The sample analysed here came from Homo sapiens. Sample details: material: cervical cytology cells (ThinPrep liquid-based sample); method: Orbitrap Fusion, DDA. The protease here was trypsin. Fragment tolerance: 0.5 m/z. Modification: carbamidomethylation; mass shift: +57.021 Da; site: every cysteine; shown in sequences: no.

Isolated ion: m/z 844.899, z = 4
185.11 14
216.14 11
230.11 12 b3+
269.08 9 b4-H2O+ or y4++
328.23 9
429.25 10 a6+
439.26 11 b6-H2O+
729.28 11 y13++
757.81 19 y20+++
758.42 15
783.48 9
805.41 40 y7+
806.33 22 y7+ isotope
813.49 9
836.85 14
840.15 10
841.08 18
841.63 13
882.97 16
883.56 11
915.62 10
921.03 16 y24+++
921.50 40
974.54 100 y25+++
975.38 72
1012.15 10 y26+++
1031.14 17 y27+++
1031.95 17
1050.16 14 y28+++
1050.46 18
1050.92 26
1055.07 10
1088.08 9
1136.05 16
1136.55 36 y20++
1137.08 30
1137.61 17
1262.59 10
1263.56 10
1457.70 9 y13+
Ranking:
1) GATGGLCDLTCPPTKVYKPCGPIQPATCNSR (confidence 90%)
Modified residues: only the fixed ones
Intensity explained: 44%
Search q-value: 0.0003
Protein match: Mucin-5B (MUC5B, Q9HC84)
Residues: 5349-5379
Neutral mass: 3375.567 Da